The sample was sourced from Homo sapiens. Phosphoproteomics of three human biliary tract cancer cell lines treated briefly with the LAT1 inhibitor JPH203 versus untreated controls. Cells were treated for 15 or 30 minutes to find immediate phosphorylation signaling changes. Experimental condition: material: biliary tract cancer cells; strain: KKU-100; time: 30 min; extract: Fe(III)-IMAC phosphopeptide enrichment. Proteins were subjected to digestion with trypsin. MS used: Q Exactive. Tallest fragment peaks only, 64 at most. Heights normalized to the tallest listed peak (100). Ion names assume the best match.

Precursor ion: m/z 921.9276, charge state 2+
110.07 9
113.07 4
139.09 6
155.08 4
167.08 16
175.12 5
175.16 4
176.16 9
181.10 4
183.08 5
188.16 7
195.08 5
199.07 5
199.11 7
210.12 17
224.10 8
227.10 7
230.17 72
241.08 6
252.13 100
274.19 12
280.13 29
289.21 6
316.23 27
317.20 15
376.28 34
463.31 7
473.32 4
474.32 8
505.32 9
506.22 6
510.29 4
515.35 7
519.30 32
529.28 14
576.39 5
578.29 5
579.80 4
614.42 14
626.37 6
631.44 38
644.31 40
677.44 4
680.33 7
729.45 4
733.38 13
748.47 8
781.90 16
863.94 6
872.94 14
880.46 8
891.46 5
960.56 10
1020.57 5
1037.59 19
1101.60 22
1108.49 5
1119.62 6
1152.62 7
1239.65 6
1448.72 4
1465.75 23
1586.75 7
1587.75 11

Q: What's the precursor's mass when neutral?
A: A neutral mass of 1841.841 Da follows from (m/z − 1.00728) × 2.

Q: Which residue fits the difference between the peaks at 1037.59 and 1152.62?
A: Observed difference: 115.03. Matching residue: aspartate (D). Residue mass: 115.03.

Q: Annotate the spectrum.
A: 183.08 b2-H3PO4, 230.17 cleaved tag, 280.13 b3-H3PO4, 376.28 y1, 506.22 b5-H3PO4, 510.29 y7-H2O(2+), 515.35 y2-NH3, 519.30 y7(2+), 614.42 y3-NH3, 631.44 y3, 729.45 y4-NH3, 733.38 y11(2+), 781.90 y12(2+), 872.94 precursor-H3PO4(2+), 1020.57 y7-NH3, 1037.59 y7, 1152.62 y8, 1239.65 y9, 1448.72 y11-NH3, 1465.75 y11

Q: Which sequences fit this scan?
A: (ac)-AS(ph)PPESDGFSDVRK(tmt)
Estimated probability: 0.99
Alternative assignments: nothing close

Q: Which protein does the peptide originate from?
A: Insulin receptor substrate 1 (IRS1, P35568), residues 2 to 15.

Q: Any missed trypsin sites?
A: missed=1; after R13.